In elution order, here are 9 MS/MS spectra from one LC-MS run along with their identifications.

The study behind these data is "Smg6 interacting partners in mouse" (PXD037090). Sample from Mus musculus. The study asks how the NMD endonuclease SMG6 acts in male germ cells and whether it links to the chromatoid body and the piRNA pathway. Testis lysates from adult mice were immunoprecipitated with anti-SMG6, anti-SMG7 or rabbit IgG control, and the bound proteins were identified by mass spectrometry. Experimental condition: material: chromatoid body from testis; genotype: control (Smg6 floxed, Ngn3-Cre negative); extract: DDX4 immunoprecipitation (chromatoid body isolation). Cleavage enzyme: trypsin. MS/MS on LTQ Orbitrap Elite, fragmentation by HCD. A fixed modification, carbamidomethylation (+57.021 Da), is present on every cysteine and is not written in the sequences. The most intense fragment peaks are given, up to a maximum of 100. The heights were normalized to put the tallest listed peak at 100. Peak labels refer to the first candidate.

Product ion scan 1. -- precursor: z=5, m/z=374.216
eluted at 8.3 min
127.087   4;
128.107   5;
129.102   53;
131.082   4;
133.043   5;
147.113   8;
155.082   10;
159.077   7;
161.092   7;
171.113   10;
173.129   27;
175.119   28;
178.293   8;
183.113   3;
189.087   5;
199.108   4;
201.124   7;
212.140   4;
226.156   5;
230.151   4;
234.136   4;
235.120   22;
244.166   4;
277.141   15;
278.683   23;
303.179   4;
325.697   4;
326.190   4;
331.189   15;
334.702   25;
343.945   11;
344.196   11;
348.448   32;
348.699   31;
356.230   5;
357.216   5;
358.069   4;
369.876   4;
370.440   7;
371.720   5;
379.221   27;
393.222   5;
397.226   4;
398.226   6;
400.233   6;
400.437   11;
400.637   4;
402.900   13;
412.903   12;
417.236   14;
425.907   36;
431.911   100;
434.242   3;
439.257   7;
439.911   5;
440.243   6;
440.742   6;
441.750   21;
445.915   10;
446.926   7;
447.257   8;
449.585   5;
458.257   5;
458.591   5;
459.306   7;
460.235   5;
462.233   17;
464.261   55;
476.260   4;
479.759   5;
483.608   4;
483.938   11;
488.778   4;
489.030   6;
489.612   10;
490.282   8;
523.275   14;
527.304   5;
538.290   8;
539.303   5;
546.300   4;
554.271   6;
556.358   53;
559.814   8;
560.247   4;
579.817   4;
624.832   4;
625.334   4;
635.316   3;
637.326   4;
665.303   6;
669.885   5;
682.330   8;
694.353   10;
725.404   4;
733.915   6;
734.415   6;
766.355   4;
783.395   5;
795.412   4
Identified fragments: 175.119 = y1+ +R, 459.306 = y4+ +GVK, 556.358 = y5+ +P, 278.683 = y5++, 669.885 = y12++, 446.926 = y12+++, 733.915 = y13++ +Q, 489.612 = y13+++, 527.304 = y14+++ +L, 201.124 = b2+ +VT, 183.113 = b2-H2O+, 173.129 = a2+, 447.257 = y12+++ isotope, 734.415 = y13++ isotope
Peptide: VTSLQGRPQDTKPGVKR, probability 0.99
Matched intensity: 18%; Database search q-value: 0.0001; Order taken from the database: V1-T2, G6-K12, G14-K16

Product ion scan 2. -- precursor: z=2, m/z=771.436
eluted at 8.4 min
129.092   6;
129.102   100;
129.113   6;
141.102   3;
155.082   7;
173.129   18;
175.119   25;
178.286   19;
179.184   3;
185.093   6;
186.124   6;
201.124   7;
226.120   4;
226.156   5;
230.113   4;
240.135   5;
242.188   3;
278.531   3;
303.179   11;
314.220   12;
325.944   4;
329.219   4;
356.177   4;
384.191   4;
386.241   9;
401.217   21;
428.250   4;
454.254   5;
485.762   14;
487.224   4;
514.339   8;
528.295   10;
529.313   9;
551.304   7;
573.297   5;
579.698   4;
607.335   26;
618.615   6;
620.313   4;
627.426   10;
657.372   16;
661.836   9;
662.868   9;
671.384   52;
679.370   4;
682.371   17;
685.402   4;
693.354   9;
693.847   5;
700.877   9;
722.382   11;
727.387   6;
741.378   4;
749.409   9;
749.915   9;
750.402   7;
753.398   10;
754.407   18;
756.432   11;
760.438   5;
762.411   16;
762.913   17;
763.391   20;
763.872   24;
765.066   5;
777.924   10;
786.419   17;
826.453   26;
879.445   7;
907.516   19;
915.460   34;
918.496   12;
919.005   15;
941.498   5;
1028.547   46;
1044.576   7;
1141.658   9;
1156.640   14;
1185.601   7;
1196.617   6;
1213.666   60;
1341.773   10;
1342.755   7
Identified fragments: 175.119 = y1+ +R, 401.217 = y3+ +PE, 529.313 = y4+ +K, 657.372 = y5+ +Q, 786.419 = y6+ +E, 915.460 = y7+ +E, 1028.547 = y8+ +L, 1156.640 = y9+ +K, 1213.666 = y10+ +G, 607.335 = y10++, 1341.773 = y11+ +K, 671.384 = y11++, 201.124 = b2+ +SL, 329.219 = b3+ +K, 386.241 = b4+ +G, 514.339 = b5+ +K, 627.426 = b6+ +L, 314.220 = b6++, 1141.658 = b10+, 384.191 = y3-NH3+, 1196.617 = y10-NH3+, 662.868 = y11-NH3++, 173.129 = a2+, 186.124 = internal-KG, 226.156 = internal-KP, 242.188 = internal-LK, 428.250 = internal-GKLE, 129.113 = R immonium
Peptide: SLKGKLEEQKPER, probability 0.99
Matched intensity: 44%; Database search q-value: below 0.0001; Order taken from the database: S1-L2, P11-E12

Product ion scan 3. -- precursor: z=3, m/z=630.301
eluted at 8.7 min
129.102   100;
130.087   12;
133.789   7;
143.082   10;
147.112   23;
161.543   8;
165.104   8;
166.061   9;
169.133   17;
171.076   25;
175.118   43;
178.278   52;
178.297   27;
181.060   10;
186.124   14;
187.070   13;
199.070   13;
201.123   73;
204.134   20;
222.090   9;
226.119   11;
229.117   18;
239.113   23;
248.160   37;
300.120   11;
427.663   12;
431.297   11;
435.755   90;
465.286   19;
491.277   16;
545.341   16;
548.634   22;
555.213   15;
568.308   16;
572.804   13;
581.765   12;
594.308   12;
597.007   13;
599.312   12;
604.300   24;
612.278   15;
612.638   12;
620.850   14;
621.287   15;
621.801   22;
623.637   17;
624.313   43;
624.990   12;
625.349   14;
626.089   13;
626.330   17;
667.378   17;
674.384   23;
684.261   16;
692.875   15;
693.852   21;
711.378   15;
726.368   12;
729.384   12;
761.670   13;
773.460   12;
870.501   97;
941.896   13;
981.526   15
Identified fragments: 147.112 = y1+ +K, 204.134 = y2+ +G, 431.297 = y4+ +KV, 545.341 = y5+ +N, 674.384 = y6+ +E, 773.460 = y7+ +V, 870.501 = y8+ +P, 435.755 = y8++, 129.102 = y1-H2O+, 130.087 = y1-NH3+, 186.124 = y2-H2O+, 981.526 = y9-H2O+, 491.277 = y9-H2O++, 199.070 = b2-NH3+, 555.213 = b6-H2O+, 684.261 = b7-H2O+, 568.308 = internal-PVENK, 667.378 = internal-PVENKV
Peptide: QSGDGQESTEPVENKVGK, probability 0.90
Matched intensity: 38%; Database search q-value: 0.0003; Order taken from the database: Q1-E10, K15-V16

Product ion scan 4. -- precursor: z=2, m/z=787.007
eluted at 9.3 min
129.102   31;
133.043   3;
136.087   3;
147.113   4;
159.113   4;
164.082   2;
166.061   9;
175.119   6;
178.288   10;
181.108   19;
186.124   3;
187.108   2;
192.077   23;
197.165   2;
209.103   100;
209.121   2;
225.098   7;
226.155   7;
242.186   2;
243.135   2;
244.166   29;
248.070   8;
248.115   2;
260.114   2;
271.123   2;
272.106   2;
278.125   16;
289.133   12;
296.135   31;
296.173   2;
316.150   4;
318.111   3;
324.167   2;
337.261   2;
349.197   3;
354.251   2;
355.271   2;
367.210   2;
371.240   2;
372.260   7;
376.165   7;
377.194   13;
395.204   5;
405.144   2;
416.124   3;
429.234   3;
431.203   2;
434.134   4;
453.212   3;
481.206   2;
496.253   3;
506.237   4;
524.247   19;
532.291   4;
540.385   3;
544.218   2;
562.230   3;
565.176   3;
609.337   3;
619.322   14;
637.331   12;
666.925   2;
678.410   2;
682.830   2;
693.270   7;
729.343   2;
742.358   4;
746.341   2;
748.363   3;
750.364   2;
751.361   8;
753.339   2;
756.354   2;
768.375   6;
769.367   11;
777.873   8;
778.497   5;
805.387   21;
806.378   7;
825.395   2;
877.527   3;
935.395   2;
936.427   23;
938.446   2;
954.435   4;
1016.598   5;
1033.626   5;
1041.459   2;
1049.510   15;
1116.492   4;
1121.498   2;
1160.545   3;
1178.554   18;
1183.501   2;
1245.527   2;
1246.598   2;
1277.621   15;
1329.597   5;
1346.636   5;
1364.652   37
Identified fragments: 175.119 = y1+ +R, 371.240 = y3+ +PV, 1033.626 = y9+, 242.186 = b2+ +KL, 355.271 = b3+ +I, 540.385 = b5+ +GK, 678.410 = y6-NH3+, 1016.598 = y9-NH3+, 337.261 = b3-H2O+, 778.497 = precursor-NH3++
Peptide: KLIGKPLQPARPVR, probability 0.90
Matched intensity: 5%; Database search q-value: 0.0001; Order taken from the database: K1-L2, G4-K5, P6-R11, P12-V13
Likely also present: AHSVEIMGESCKPK, charge 2, m/z 786.88; its peaks: 147.113 = y1+, 209.103 = b2+, 244.166 = y2+, 296.135 = b3+, 372.260 = y3+, 395.204 = b4+, 524.247 = b5+, 532.291 = y4+, 619.322 = y5+, 637.331 = b6+, 748.363 = y6+, 768.375 = b7+, 805.387 = y7+, 825.395 = b8+, 936.427 = y8+, 954.435 = b9+, 1049.510 = y9+, 1178.554 = y10+, 1277.621 = y11+, 1329.597 = b12+, 1364.652 = y12+

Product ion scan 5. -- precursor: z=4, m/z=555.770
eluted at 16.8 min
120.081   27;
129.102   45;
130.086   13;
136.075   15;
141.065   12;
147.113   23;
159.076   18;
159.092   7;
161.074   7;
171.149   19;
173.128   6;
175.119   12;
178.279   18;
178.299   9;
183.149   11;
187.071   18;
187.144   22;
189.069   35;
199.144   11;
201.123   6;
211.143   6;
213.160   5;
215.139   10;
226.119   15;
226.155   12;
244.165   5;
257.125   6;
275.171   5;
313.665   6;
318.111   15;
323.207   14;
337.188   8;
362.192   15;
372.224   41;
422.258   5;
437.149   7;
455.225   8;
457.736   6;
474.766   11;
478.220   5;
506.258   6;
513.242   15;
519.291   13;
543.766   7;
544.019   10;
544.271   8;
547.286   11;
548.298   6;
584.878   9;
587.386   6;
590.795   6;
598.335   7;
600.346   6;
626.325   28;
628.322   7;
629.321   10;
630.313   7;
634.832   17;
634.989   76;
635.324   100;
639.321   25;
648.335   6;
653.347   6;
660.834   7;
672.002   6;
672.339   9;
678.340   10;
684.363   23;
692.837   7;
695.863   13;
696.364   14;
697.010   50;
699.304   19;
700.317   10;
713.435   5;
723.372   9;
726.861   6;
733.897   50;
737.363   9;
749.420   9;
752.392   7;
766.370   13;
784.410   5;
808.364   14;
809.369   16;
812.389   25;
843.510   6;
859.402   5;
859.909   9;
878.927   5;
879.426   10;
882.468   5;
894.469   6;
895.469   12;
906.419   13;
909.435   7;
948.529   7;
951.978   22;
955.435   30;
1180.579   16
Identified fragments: 147.113 = y1+ +K, 275.171 = y2+ +Q, 372.224 = y3+ +P, 519.291 = y4+ +F, 648.335 = y5+ +E, 808.364 = y6+ +C, 955.435 = y7+ +F, 478.220 = y7++, 1180.579 = y9+ +PK, 590.795 = y9++, 639.321 = y10++ +P, 695.863 = y11++ +L, 951.978 = y16++, 634.989 = y16+++, 697.010 = y18+++ +GE, 189.069 = b2+ +MG, 318.111 = b3+ +E, 129.102 = y1-H2O+, 130.086 = y1-NH3+, 161.074 = a2+, 323.207 = internal-PPK, 437.149 = internal-FCE, 513.242 = internal-PSGRD, 626.325 = internal-PSGRDL, 809.369 = internal-PKFCEF, 120.081 = F immonium, 635.324 = y16+++ isotope, 696.364 = y11++ isotope
Peptide: MGEPSGRDLPPKFCEFPQK, probability 0.99
Matched intensity: 48%; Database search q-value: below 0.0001; Order taken from the database: P4-D8, P11-K12

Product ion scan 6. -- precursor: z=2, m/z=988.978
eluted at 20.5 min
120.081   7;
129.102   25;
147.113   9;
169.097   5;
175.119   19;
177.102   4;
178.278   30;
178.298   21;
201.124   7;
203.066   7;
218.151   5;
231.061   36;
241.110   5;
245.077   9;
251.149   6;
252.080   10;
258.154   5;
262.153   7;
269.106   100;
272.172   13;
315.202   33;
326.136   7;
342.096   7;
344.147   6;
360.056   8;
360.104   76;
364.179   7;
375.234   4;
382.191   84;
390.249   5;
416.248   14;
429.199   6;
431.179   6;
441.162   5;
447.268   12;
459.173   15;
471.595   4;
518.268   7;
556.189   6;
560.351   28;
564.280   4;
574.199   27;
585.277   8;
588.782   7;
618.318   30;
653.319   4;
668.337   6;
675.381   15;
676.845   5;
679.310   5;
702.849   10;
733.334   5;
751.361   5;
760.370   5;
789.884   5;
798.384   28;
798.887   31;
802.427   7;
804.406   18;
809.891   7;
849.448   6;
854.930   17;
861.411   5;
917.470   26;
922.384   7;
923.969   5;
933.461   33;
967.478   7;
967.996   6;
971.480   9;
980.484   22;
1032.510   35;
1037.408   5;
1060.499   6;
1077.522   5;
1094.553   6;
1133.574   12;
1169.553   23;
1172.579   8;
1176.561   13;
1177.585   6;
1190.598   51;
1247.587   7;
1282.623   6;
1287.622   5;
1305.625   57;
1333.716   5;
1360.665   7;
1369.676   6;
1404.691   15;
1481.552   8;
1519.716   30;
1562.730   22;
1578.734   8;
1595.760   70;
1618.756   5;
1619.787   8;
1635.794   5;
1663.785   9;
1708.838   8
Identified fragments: 175.119 = y1+ +R, 375.234 = y3+ +TV, 618.318 = y5+ +NE, 733.334 = y6+ +D, 917.470 = y8+ +LA, 1032.510 = y9+ +D, 1169.553 = y10+ +H, 585.277 = y10++, 1282.623 = y11+ +L, 1369.676 = y12+ +S, 1595.760 = y14+ +PE, 798.384 = y14++, 1708.838 = y15+ +L, 854.930 = y15++, 269.106 = b2+ +MH, 382.191 = b3+ +L, 1060.499 = b9+, 1578.734 = y14-NH3+, 789.884 = y14-NH3++, 364.179 = b3-H2O+, 241.110 = a2+, 564.280 = internal-PESLH, 798.887 = y14++ isotope
Peptide: MHLPESLHDLADNETVR, probability 0.99
Matched intensity: 36%; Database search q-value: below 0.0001; Order taken from the database: M1-H2, P4-E5, L10-A11, N13-E14, T15-V16

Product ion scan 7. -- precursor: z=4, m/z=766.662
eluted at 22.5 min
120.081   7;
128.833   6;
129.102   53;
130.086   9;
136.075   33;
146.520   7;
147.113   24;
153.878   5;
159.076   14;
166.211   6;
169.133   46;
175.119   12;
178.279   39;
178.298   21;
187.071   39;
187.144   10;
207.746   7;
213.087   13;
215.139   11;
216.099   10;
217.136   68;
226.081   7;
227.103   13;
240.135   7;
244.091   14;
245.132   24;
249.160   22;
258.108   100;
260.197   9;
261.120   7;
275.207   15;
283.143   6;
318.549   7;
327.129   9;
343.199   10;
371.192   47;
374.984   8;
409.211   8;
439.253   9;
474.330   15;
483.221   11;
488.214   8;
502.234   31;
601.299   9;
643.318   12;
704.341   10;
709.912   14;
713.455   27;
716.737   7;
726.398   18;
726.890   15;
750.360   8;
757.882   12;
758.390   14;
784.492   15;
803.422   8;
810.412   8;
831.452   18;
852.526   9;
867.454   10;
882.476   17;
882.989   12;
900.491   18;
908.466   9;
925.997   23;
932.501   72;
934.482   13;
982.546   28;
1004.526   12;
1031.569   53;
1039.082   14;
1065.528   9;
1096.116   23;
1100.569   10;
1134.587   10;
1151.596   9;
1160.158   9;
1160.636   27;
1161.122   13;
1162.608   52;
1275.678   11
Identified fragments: 147.113 = y1+ +K, 275.207 = y2+ +K, 713.455 = y6+, 784.492 = y7+ +A, 726.398 = y15++, 882.476 = y18++ +GRV, 925.997 = y19++ +S, 982.546 = y20++ +L, 1039.082 = y21++ +L, 1096.116 = y22++ +N, 1160.158 = y23++ +Q, 245.132 = b2+ +IM, 488.214 = b4+ +EN, 129.102 = y1-H2O+, 130.086 = y1-NH3+, 217.136 = a2+, 226.081 = internal-GEG-H2O, 244.091 = internal-GEG, 439.253 = internal-PELV, 483.221 = internal-PGAAGE
Peptide: IMENTGVQNLLSGRVPGAAGEGQAPELVKK, probability 0.90
Matched intensity: 28%; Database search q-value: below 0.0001; Order taken from the database: I1-M2, E3-N4, T5-V7, G13-V15, P16-Q23, P25-V28
Likely also present: DAALMVTNDGATILK, charge 2, m/z 766.90; its peaks: 187.071 = b2+, 258.108 = b3+, 260.197 = y2+, 371.192 = b4+, 474.330 = y4+, 502.234 = b5+, 601.299 = b6+, 831.452 = y8+, 932.501 = y9+, 1031.569 = y10+, 1162.608 = y11+

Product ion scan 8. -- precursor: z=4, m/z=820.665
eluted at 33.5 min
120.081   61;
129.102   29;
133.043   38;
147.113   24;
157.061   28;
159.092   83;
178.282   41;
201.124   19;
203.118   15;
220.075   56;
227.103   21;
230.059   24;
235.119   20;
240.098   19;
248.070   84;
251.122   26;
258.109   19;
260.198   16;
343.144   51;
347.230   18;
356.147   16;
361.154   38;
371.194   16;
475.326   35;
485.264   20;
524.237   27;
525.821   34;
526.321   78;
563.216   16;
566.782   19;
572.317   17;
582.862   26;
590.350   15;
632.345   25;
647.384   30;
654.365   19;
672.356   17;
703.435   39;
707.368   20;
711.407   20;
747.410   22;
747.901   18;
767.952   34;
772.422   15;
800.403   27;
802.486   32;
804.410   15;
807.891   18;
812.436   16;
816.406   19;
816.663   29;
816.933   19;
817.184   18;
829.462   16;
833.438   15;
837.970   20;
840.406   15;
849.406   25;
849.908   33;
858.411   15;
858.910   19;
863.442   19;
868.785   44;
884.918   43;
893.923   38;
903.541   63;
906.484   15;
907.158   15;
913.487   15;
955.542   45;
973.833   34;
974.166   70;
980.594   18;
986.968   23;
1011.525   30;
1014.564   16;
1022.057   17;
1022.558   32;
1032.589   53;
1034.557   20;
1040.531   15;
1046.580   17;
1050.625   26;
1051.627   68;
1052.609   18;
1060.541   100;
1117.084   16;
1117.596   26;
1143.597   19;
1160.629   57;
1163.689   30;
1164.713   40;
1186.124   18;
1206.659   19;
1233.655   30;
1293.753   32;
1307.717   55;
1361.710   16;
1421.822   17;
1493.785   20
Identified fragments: 147.113 = y1+ +K, 260.198 = y2+ +L, 347.230 = y3+ +S, 475.326 = y4+ +K, 590.350 = y5+ +D, 703.435 = y6+ +L, 903.541 = y8+ +TV, 1032.589 = y9+ +E, 1160.629 = y10+ +Q, 1307.717 = y11+ +F, 654.365 = y11++, 1493.785 = y12+ +W, 747.410 = y12++, 833.438 = y14++ +TA, 1060.541 = y18++, 707.368 = y18+++, 1117.084 = y19++ +I, 868.785 = y22+++ +PHH, 906.484 = y23+++ +I, 973.833 = y25+++ +SD, 1011.525 = y26+++ +L, 1040.531 = y27+++ +S, 248.070 = b2+ +CS, 361.154 = b3+ +L, 563.216 = b5+ +SD, 524.237 = b9++, 807.891 = b14++, 858.411 = b15++ +T, 893.923 = b16++ +A, 986.968 = b17++ +W, 129.102 = y1-H2O+, 1014.564 = y9-H2O+, 572.317 = y10-NH3++, 230.059 = b2-H2O+, 343.144 = b3-H2O+, 849.406 = b15-H2O++, 884.918 = b16-H2O++, 133.043 = a1+, 220.075 = a2+, 816.406 = precursor-NH3++++, 201.124 = internal-SL, 227.103 = internal-PE, 235.119 = internal-PH, 240.098 = internal-QE-H2O, 258.109 = internal-QE, 356.147 = internal-PEE, 485.264 = internal-IPHH, 120.081 = F immonium, 159.092 = W immonium, 816.663 = precursor-NH3++++ isotope, 849.908 = b15-H2O++ isotope, 858.910 = b15++ isotope, 974.166 = y25+++ isotope
Peptide: CSLSDIPHHIPEEVTAWFQETVLDKSLK, probability 0.99
Matched intensity: 60%; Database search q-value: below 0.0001; Order taken from the database: S4-D5, P7-H9, P11-V14, T21-V22

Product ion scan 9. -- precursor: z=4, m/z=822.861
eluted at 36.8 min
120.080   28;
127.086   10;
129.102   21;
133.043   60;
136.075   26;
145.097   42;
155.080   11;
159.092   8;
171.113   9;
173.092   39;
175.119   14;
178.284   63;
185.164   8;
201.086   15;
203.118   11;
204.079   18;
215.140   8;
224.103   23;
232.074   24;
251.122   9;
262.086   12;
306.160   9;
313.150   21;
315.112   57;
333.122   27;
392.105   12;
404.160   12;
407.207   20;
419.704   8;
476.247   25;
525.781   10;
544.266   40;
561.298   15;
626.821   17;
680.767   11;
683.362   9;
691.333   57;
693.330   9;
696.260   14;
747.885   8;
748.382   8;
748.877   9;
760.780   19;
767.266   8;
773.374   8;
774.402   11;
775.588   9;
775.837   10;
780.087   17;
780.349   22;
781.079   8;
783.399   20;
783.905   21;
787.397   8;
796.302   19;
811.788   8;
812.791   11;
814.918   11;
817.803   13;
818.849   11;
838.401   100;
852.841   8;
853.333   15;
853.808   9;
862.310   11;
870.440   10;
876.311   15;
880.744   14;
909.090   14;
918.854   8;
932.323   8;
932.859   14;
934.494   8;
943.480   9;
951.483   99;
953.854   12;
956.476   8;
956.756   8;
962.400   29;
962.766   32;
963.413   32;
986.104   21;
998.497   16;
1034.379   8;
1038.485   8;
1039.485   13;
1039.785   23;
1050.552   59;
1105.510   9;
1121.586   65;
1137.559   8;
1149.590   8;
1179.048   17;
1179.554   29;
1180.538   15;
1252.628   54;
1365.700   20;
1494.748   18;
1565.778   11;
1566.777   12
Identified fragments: 175.119 = y1+ +R, 306.160 = y2+ +M, 407.207 = y3+ +T, 544.266 = y4+ +H, 691.333 = y5+ +F, 838.401 = y6+ +F, 419.704 = y6++, 951.483 = y7+ +L, 476.247 = y7++, 1050.552 = y8+ +V, 525.781 = y8++, 1121.586 = y9+ +A, 561.298 = y9++, 1252.628 = y10+ +M, 626.821 = y10++, 1365.700 = y11+ +I, 683.362 = y11++, 1494.748 = y12+ +E, 747.885 = y12++, 1565.778 = y13+ +A, 783.399 = y13++, 956.476 = y16++ +CSV, 1179.048 = y20++, 909.090 = y24+++, 986.104 = y26+++ +AC, 173.092 = b2+ +AT, 333.122 = b3+ +C, 404.160 = b4+ +A, 932.323 = b9+, 812.791 = b15++, 862.310 = b16++ +V, 774.402 = y13-H2O++, 155.080 = b2-H2O+, 315.112 = b3-H2O+, 145.097 = a2+, 171.113 = internal-VA, 201.086 = internal-AE, 204.079 = internal-CA-CO, 232.074 = internal-CA, 262.086 = internal-TC, 392.105 = internal-CAC, 120.080 = F immonium, 133.043 = C(cam) immonium, 748.382 = y12++ isotope, 748.877 = y12++ 2nd isotope, 783.905 = y13++ isotope, 1179.554 = y20++ isotope, 1566.777 = y13+ isotope
Peptide: ATCACSSGHPTSCCSVAEIMAVLFFHTMR, probability 0.99
Matched intensity: 62%; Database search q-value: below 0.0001; Order taken from the database: A1-T2, S6-H9, P10-C13, C14-S15